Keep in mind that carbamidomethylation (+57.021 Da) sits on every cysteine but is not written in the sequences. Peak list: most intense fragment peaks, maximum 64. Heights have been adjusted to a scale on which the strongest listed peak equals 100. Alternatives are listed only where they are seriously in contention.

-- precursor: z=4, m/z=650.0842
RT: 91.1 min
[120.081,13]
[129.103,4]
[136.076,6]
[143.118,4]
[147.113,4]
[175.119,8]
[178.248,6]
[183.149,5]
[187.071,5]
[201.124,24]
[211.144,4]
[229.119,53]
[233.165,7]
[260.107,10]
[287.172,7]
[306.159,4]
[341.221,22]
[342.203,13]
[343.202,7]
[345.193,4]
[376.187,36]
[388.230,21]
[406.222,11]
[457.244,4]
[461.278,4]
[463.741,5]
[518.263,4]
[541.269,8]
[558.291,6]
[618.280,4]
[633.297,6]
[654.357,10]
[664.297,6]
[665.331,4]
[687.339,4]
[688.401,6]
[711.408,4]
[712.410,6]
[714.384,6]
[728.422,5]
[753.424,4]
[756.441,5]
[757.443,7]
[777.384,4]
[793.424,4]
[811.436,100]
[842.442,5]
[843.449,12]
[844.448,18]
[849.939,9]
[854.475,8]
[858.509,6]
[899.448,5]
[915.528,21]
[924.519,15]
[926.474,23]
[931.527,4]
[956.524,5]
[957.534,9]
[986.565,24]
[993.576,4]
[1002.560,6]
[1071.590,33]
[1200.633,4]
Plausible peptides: {"TKEPGSLGEPLYEDVQTVLAEHGK": "good, 90%"}
Elemental formula: C114H181N29O40
Theoretical neutral mass: 2596.3021 Da
Intensity explained: 8%
Bond coverage: 6 of 23
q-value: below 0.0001
Protein match: Pyruvate:ferredoxin oxidoreductase (Moth_0064, Q2RMD6)
Protein positions: 328-351
Neutral mass: 2596.308 Da
Order not fixed by the main ion series: T1-E9, P10-Q16, A20-G23
Fragment annotation:
654.357  y6
849.939  y15^2
541.269  y5
854.475  y8
136.076  Y immonium
899.448  b9
753.424  y7
129.103  y1-H2O
147.113  y1
Likely co-fragmented peptide: LDLLMEIQPPK, charge 2, m/z 648.87; its peaks: b2 229.119, y3 341.221, b3 342.203, y6 711.408, y7 842.442

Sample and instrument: The specimen is from Moorella thermoacetica ATCC 39073. Sample details: strain: ATCC 39073. Proteins were subjected to digestion with trypsin. Instrument: Orbitrap Fusion Lumos, HCD.